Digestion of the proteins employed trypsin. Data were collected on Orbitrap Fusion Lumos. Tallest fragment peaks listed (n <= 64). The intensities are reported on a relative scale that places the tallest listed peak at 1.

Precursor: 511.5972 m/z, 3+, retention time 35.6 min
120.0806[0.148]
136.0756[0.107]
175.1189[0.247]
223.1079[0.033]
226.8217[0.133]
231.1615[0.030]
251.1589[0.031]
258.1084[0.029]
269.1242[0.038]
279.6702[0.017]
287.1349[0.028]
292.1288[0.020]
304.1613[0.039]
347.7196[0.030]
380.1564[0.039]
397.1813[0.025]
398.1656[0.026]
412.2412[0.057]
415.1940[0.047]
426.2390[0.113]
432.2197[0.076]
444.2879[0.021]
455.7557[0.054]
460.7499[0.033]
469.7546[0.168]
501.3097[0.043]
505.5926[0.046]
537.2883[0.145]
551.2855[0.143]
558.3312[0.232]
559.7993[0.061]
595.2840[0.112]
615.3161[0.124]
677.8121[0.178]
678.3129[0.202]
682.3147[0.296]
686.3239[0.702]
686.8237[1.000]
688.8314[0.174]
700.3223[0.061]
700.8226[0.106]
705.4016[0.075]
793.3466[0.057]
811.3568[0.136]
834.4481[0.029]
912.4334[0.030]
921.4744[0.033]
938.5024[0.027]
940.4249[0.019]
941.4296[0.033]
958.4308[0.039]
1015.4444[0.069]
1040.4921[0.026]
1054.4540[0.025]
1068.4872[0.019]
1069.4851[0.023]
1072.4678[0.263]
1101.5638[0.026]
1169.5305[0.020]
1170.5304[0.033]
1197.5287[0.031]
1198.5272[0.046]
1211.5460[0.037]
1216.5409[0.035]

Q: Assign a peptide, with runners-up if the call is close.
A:
  [TMTpro]-RGGFESYQER	99%

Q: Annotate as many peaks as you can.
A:
- immonium F, 120.0806
- immonium Y, 136.0756
- y1, 175.1189
- b1++, 231.1615
- b2-NH3++, 251.1589
- int(QE), 258.1084
- b3-NH3++, 279.6702
- y2-NH3, 287.1349
- int(YQ), 292.1288
- y2, 304.1613
- y6-H2O++, 397.1813
- y3-NH3, 415.1940
- b5++, 426.2390
- y3, 432.2197
- b6-H2O++, 460.7499
- b6++, 469.7546
- b2-NH3, 501.3097
- p-H2O+++, 505.5926
- b7++, 551.2855
- b3-NH3, 558.3312
- y4, 595.2840
- b8++, 615.3161
- y5, 682.3147
- b4-NH3, 705.4016
- y6-H2O, 793.3466
- y6, 811.3568
- b5-NH3, 834.4481
- b6-NH3, 921.4744
- b6, 938.5024
- y7, 958.4308
- y8, 1015.4444
- y9-H2O, 1054.4540
- y9, 1072.4678
- b7, 1101.5638

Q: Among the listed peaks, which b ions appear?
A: b1, b5, b6, b7 and b8.